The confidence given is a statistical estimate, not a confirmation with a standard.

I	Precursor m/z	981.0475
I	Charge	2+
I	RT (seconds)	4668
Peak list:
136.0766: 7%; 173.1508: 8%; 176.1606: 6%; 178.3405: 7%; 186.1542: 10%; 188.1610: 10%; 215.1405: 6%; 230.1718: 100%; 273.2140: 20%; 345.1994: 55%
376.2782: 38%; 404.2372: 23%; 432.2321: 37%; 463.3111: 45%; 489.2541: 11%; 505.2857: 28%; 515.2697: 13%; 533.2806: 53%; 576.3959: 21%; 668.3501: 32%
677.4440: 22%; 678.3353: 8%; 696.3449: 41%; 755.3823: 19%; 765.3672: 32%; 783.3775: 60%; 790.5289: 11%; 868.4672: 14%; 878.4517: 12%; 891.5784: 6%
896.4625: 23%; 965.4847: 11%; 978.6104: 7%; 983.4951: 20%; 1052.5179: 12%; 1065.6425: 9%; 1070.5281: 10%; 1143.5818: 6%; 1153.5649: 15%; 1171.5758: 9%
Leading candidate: [TMT6plex]-DSTYSLSSTLTLSK[TMT6plex] - 0.99
Chemical formula: C80[13C]8H147N17[15N]2O30 | Error: +1.7 ppm | Matched intensity: 92% | Backbone bonds with an ion: 13 of 13 | Observed mass: 1960.080 Da | Order taken from the database: none
Fragment assignments: 136.0766 [imm. Y], 215.1405 [int. TL], 230.1718 [cleaved tag], 345.1994 [b1], 376.2782 [y1], 404.2372 [a2], 432.2321 [b2], 463.3111 [y2], 505.2857 [a3], 515.2697 [b3-H2O], 533.2806 [b3], 576.3959 [y3], 668.3501 [a4], 677.4440 [y4], 678.3353 [b4-H2O], 696.3449 [b4], 755.3823 [a5], 765.3672 [b5-H2O], 783.3775 [b5], 790.5289 [y5], 868.4672 [a6], 878.4517 [b6-H2O], 891.5784 [y6], 896.4625 [b6], 965.4847 [b7-H2O], 978.6104 [y7], 983.4951 [b7], 1052.5179 [b8-H2O], 1065.6425 [y8], 1070.5281 [b8], 1143.5818 [a9], 1153.5649 [b9-H2O], 1171.5758 [b9]

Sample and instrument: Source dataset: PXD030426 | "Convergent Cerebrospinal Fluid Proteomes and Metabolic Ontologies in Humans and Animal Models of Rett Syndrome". The study covers Homo sapiens and Rattus norvegicus. The digestion used trypsin. Data were collected with HCD fragmentation on Orbitrap Fusion Lumos.